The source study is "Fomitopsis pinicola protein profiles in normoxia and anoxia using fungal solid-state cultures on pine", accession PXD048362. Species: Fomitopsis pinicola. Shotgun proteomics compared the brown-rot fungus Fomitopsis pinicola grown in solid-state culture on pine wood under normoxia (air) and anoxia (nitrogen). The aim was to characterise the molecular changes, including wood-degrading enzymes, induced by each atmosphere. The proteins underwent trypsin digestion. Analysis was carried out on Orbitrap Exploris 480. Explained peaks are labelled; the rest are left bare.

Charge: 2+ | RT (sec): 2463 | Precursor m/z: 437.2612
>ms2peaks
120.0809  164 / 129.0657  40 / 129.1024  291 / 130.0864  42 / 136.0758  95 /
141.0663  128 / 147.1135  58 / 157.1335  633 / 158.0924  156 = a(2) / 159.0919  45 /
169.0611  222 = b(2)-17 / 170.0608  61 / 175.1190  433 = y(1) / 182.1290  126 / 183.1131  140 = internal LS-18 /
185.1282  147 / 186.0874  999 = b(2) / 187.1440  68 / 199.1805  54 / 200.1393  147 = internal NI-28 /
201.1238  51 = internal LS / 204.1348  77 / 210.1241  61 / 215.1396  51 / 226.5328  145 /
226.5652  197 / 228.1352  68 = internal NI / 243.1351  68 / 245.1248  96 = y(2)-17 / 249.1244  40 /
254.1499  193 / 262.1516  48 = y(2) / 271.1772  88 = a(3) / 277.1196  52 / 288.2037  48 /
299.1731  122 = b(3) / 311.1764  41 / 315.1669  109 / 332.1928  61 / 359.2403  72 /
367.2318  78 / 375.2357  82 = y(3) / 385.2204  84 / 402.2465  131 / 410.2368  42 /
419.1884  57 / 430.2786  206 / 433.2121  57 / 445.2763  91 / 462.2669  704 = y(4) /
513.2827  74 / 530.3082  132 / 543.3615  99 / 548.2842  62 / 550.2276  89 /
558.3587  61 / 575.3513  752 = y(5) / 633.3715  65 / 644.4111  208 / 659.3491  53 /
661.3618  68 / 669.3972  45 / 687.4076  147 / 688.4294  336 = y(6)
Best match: ANILSISR - 99%
Mods: none; Molecular formula: C37H68N12O12; Backbone bonds with an ion: 6 of 7; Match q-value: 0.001; Observed mass: 872.508 Da; Order not shown by the fragments: A1-N2
Probably co-isolated: AIELLQGK, charge 2, m/z 436.27; its peaks: y(1) 147.11, b(2) 185.13, y(2) 204.13, y(3) 332.19, y(4) 445.28, y(5) 558.36, y(6) 687.41